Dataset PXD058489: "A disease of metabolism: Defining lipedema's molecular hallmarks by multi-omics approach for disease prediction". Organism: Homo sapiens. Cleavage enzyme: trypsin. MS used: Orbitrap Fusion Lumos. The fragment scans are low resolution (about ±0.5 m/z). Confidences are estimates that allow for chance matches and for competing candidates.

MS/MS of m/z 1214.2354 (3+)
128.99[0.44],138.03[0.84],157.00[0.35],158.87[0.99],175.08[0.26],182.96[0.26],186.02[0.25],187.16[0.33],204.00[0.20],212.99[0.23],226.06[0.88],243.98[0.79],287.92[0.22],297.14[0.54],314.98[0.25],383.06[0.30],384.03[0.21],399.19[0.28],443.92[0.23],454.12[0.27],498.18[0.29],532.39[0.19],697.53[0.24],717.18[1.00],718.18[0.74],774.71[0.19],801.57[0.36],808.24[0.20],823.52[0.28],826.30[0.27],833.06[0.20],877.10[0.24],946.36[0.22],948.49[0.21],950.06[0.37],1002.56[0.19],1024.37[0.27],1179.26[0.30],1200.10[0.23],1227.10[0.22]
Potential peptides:
  SVGVGDDPVGESLENPQPQAPLGM[+15.9949]M[+15.9949]TGLDHYIER (confidence 0.60)
Fragment ions:
128.99[0.44] = ?,138.03[0.84] = ?,157.00[0.35] = y1-H2O,158.87[0.99] = a2,175.08[0.26] = y1,182.96[0.26] = ?,186.02[0.25] = ?,187.16[0.33] = b2,204.00[0.20] = ?,212.99[0.23] = ?,226.06[0.88] = b3-H2O,243.98[0.79] = b3,287.92[0.22] = ?,297.14[0.54] = ?,314.98[0.25] = ?,383.06[0.30] = ?,384.03[0.21] = ?,399.19[0.28] = y3-H2O,443.92[0.23] = ?,454.12[0.27] = ?,498.18[0.29] = ?,532.39[0.19] = ?,697.53[0.24] = ?,717.18[1.00] = y5,718.18[0.74] = ?,774.71[0.19] = ?,801.57[0.36] = ?,808.24[0.20] = b9-H2O,823.52[0.28] = ?,826.30[0.27] = b9,833.06[0.20] = y14^2+,877.10[0.24] = y23^3+,946.36[0.22] = ?,948.49[0.21] = ?,950.06[0.37] = ?,1002.56[0.19] = y8,1024.37[0.27] = ?,1179.26[0.30] = ?,1200.10[0.23] = ?,1227.10[0.22] = ?